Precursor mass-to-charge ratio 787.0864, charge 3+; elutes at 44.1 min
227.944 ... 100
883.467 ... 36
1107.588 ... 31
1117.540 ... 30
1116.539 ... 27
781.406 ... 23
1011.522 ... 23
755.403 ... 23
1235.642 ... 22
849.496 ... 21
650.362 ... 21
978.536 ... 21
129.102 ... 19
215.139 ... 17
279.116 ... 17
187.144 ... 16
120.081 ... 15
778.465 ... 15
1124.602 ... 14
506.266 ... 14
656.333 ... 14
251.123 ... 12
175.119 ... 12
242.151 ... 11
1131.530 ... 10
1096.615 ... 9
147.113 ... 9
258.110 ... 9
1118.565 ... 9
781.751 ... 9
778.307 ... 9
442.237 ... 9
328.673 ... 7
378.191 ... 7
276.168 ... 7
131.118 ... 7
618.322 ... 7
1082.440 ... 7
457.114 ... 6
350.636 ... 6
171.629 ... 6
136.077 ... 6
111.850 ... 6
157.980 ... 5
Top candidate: LREQEVQQLQEEAKNFITR, 0.99
Mass error: +3.5 ppm | Share of listed intensity explained: 56% | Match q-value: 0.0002 | Taxon: Heterocephalus glaber | Precursor neutral mass: 2358.237 Da | Order taken from the database: L1-E5, N15-I17
Labelled peaks: 120.08 (immonium F); 175.12 (y1); 187.14 (int. IT-CO); 215.14 (int. IT); 242.15 (int. QL); 258.11 (int. EQ); 276.17 (y2); 328.67 (b5^2); 442.24 (b7^2); 506.27 (b8^2); 618.32 (y10^2); 650.36 (y5); 656.33 (b5); 755.40 (b6); 778.47 (y6); 781.41 (precursor-NH3^3); 849.50 (y7); 883.47 (b7); 978.54 (y8); 1011.52 (b8); 1096.62 (a9); 1107.59 (y9); 1124.60 (b9); 1235.64 (y10)

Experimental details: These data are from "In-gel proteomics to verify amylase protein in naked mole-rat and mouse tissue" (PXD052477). Species in the dataset: Mus musculus and Heterocephalus glaber. Sample details: extract: in-gel tryptic digest. Enzyme: trypsin. Mass spectrometer: Orbitrap Exploris 480. Fragmentation method: HCD.